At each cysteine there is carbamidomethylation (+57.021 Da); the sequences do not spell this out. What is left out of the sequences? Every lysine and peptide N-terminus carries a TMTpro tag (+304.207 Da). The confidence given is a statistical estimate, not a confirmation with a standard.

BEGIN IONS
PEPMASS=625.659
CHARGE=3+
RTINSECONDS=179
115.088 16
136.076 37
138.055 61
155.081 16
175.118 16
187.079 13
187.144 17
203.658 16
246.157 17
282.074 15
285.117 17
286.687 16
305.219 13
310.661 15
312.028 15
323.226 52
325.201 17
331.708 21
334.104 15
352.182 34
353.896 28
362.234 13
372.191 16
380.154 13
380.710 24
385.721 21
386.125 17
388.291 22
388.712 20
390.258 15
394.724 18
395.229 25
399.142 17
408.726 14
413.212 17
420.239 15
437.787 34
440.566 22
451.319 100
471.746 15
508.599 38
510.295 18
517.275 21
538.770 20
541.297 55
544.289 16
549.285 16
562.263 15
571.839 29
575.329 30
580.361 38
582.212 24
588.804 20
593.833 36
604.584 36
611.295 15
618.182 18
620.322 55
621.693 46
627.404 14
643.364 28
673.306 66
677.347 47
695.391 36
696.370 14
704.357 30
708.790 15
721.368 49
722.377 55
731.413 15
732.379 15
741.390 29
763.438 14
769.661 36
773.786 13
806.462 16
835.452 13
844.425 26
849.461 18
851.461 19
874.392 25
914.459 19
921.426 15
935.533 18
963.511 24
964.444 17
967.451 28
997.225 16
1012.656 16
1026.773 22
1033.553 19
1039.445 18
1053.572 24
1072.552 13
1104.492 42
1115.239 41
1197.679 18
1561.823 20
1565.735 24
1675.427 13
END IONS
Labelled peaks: y1 at 451.319 | y2 at 580.361 | y3 at 695.391 | b1 at 420.239 | b2 at 549.285 | b3 at 620.322 | b4 at 721.368 | b7 at 1033.553 | y5-CH4SO at 849.461
Peptide candidates:
1. DEATLQAM(ox)DEK (fairly confident, 90%)
Mods: oxidation on M8; Backbone bonds with an ion: 8 of 10; From protein: Kynurenine--oxoglutarate transaminase 1 (KYAT1, Q16773); Residues: 404-414; Protein's organism: Homo sapiens

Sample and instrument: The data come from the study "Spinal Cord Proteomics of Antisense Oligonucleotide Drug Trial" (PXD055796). Taxon: Homo sapiens. The sample: run type: fraction series; material: spinal cord tissue; extract: high-pH reversed-phase peptide fraction; fraction: 43. enzyme=trypsin. Mass spectrometer: Orbitrap Astral. Fragmentation method: HCD.